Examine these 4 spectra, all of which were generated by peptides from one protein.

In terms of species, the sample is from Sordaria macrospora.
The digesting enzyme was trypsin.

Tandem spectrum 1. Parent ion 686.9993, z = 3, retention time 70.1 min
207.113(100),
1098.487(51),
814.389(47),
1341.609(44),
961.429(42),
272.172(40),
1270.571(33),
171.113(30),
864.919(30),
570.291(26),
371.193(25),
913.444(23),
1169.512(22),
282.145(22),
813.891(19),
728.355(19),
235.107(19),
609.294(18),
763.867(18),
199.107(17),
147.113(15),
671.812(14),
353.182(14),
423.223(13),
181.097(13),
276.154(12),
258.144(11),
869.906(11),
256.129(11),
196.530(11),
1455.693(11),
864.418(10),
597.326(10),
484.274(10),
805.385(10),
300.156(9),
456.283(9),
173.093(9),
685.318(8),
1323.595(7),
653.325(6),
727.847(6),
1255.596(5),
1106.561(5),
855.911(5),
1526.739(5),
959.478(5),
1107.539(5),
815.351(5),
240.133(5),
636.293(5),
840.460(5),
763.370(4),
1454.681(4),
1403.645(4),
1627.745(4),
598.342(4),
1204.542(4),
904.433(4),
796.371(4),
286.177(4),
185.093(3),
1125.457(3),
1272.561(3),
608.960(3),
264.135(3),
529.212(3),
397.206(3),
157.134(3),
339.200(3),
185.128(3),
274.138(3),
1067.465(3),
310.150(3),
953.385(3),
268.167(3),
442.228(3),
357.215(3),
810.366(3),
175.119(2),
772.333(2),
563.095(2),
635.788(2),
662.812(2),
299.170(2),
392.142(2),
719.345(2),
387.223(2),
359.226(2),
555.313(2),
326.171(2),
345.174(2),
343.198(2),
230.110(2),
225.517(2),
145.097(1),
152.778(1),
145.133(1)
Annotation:
145.097  internal TA-CO
147.113  y1
157.134  internal AI-CO
171.113  internal PT-CO
173.093  internal TA
181.097  internal PT-H2O
185.128  internal AI
199.107  internal PT
207.113  a2
235.107  b2
256.129  internal TTA-H2O
258.144  y2-H2O
268.167  internal TAI-H2O
274.138  internal TTA
276.154  y2
282.145  internal PTT-H2O
286.177  internal TAI
300.156  internal PTT
310.150  internal TAH
357.215  internal TAIA
371.193  internal PTTA
387.223  internal TTAI
392.142  internal FED
423.223  y3
484.274  internal PTTAI
555.313  internal PTTAIA
570.291  y4
608.960  y16^3
635.788  y10^2
685.318  y5
727.847  y12^2
763.370  y13^2
805.385  y14-NH3^2
813.891  y14^2
864.418  y15^2
904.433  y16-NH3^2
961.429  y7
1098.487  y8
1270.571  y10
1323.595  y11-H2O
1341.609  y11
1454.681  y12
Hits: {"AYPTTAIATAHFEDFFEK": 0.99}

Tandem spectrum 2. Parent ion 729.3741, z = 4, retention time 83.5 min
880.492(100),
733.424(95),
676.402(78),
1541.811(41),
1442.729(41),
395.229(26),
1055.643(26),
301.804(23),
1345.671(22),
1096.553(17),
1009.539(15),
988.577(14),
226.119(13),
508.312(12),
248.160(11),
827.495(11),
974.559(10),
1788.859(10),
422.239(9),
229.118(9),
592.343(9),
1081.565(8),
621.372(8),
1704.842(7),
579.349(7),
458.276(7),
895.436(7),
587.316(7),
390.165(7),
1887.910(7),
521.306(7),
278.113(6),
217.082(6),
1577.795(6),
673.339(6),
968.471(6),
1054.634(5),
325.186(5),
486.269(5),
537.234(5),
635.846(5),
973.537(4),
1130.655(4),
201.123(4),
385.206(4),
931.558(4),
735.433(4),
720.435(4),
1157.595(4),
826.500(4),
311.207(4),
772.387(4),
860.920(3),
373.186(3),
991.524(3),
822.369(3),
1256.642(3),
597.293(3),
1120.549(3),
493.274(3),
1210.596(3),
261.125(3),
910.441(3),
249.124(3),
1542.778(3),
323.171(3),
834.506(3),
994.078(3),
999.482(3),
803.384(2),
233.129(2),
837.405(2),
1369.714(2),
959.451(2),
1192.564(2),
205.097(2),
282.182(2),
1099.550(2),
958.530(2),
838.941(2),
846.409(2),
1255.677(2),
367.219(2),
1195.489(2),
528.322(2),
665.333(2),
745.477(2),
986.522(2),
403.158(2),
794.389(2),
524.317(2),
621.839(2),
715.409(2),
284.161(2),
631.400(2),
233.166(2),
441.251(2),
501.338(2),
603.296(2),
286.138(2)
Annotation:
205.097  internal FG
217.082  internal SE
226.119  internal PQ
233.129  internal PY-CO
248.160  y2
249.124  internal FT
261.125  internal PY
278.113  internal YN
282.182  internal PAL
286.138  internal LGD
323.171  internal PPQ
325.186  internal PQV
367.219  y7^2
373.186  internal FGPA
390.165  internal PYE
395.229  y3
422.239  b4
493.274  internal PPQVA
508.312  y4
521.306  b5
524.317  internal PQVAK
537.234  internal PYEF
579.349  y5
592.343  b6
597.293  y11-NH3^2
621.372  internal PPQVAK
676.402  y6
715.409  y7-H2O
720.435  b7
733.424  y7
880.492  y8
959.451  y17-NH3^2
991.524  y9-H2O
1009.539  y9
1096.553  y10
1210.596  y11
1541.811  b14
1704.842  b15
1788.859  y16-NH3
1887.910  b17-H2O
Hits: {"VPPQVAKPYEFLGDYNSEFGPALFTK": 0.99}
Apparently also in the isolation window: EAGFQTRPVLVGPVSFLALGK [z=3] - y5 501.338, y7 735.433, y8 834.506, y9 931.558, y10 988.577, b12 1255.677

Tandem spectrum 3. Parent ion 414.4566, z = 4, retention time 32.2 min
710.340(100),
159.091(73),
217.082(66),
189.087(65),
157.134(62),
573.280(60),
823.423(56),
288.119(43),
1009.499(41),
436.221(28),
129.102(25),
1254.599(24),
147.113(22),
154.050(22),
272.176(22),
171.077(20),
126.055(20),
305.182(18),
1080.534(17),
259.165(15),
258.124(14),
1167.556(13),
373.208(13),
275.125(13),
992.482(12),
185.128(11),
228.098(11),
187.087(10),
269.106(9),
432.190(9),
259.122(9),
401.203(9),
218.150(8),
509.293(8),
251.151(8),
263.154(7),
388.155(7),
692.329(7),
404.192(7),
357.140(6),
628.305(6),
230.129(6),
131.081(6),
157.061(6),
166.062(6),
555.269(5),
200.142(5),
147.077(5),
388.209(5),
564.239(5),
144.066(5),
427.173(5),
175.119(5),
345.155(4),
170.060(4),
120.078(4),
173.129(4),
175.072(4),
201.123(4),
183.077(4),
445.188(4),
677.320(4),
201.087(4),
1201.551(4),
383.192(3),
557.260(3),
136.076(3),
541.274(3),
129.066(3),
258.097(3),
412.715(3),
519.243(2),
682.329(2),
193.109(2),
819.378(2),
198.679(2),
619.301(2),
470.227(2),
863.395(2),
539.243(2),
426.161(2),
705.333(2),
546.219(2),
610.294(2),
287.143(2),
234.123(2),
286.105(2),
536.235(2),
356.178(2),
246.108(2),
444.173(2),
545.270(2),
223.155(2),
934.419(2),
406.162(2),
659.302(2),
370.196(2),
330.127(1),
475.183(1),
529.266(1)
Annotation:
129.102  y1-H2O
147.077  internal SS-CO
147.113  y1
157.061  internal SS-H2O
157.134  internal AI-CO
159.091  W immonium
175.072  internal SS
183.077  internal EA-H2O
185.128  internal AI
189.087  a2
201.087  internal EA
201.123  y2-NH3
217.082  b2
218.150  y2
223.155  internal IH-CO
228.098  internal SSA-H2O
230.129  internal AW-CO
246.108  internal SSA
251.151  internal IH
258.124  internal AW
269.106  internal HM
275.125  internal HH
287.143  y5^2
288.119  b3
305.182  y3
345.155  internal SAW
373.208  a4
383.192  b4-H2O
388.209  internal IHH
401.203  b4
406.162  internal HHM
427.173  internal HMSA
432.190  internal SSAW
436.221  y4
470.227  b5-H2O
555.269  y5-H2O
557.260  b6-H2O
573.280  y5
610.294  b11^2
692.329  y6-H2O
710.340  y6
823.423  y7
992.482  y8-NH3
1009.499  y8
1080.534  y9
1254.599  y11
Hits: {"SEAISSAWIHHMSAK": 0.99}

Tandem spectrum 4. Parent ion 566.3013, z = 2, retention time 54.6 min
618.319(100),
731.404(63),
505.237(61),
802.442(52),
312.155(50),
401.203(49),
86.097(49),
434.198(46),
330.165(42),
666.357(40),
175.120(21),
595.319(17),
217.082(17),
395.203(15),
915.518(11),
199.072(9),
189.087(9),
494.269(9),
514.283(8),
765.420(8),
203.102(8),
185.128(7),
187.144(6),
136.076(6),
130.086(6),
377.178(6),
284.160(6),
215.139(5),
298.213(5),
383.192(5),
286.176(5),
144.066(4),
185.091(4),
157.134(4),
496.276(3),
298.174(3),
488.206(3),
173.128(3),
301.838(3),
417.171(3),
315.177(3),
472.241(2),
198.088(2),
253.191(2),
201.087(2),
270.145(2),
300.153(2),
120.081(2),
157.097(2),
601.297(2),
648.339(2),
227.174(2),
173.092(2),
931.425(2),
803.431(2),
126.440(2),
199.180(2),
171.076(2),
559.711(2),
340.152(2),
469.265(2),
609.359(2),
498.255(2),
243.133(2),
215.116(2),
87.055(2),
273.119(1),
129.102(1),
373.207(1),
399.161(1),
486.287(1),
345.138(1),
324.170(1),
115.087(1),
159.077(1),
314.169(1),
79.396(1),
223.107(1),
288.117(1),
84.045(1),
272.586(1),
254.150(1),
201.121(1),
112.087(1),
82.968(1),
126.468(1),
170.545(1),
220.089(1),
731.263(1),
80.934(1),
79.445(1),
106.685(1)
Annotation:
86.097  L/I immonium
112.087  R-NH3 immonium
157.134  internal LA-CO
175.120  y1
185.128  internal LA
187.144  internal TL-CO
189.087  a2
199.072  b2-H2O
199.180  internal IL-CO
215.139  internal TL
217.082  b2
227.174  internal IL
273.119  y2-NH3
286.176  internal TLA
298.213  internal LAI
312.155  b3-H2O
330.165  b3
373.207  a4
377.178  y3
383.192  b4-H2O
401.203  b4
417.171  y4-NH3
434.198  y4
488.206  y5-NH3
496.276  b5-H2O
505.237  y5
514.283  b5
601.297  y6-NH3
609.359  b6-H2O
618.319  y6
731.404  y7
802.442  y8
915.518  y9
Hits: {"DTLAILAGSDR": 0.90}
Apparently also in the isolation window: TTLEAAENTVATVYGR [z=3] - b2 203.102, y3 395.203, y4 494.269, y5 595.319, y6 666.357, y7 765.420

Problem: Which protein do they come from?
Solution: BRO1 domain-containing protein (SMACR_07501, A0A8S8ZFF9).

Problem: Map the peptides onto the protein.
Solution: SEAISSAWIHHMSAK (226-240), VPPQVAKPYEFLGDYNSEFGPALFTK (341-366), DTLAILAGSDR (535-545), AYPTTAIATAHFEDFFEK (614-631).

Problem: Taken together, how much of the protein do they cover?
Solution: Coverage 8% (70/869 residues).